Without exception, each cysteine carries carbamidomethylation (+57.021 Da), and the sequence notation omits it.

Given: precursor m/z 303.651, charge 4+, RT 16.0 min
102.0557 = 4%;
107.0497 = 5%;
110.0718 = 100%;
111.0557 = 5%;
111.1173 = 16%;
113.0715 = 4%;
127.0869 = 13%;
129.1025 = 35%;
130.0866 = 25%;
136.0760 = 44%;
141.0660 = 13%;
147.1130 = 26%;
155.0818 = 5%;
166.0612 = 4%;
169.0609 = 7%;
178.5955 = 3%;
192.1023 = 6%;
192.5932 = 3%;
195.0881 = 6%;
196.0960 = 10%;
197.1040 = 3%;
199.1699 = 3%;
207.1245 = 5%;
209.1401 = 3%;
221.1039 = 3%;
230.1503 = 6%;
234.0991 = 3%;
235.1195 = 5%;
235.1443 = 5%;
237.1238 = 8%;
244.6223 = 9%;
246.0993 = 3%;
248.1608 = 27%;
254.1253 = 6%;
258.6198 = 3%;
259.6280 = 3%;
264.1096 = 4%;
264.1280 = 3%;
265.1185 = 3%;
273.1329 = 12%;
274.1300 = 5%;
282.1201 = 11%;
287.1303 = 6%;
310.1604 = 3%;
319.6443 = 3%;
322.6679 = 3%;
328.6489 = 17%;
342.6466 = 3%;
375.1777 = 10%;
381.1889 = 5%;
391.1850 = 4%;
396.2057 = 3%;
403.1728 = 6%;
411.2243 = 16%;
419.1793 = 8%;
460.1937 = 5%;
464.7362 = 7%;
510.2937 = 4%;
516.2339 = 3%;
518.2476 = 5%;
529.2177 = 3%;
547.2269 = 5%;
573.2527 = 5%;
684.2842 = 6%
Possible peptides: {"EGPHGSHVYTK": "very strong, 99%"}
Calculated mass: 1210.5731 Da
Intensity explained: 69%
Precursor neutral mass: 1210.575 Da
Ions assigned: 102.06 a1, 110.07 immonium H, 127.09 int. GP-CO, 129.10 y1-H2O, 130.09 y1-NH3, 136.08 immonium Y, 147.11 y1, 155.08 int. GP, 169.06 b2-H2O, 195.09 int. HG, 207.12 int. PH-CO, 230.15 y2-H2O, 235.12 int. PH, 237.12 int. YT-CO, 248.16 y2, 264.11 int. HGS-H2O, 265.12 int. YT, 282.12 int. HGS, 310.16 y8+++, 342.65 b7-H2O++, 381.19 int. GSHV, 396.21 y7++, 403.17 b4-H2O, 411.22 y3, 419.18 int. HGSH, 460.19 b5-H2O, 464.74 y8++, 510.29 y4, 516.23 int. PHGSH, 547.23 b6-H2O, 684.28 b7-H2O

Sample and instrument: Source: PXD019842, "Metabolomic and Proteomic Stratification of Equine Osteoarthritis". Biological source: Equus caballus. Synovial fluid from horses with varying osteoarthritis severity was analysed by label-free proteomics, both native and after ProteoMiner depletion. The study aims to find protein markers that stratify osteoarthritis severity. Cleavage enzyme: trypsin. Spectrometer: Q Exactive.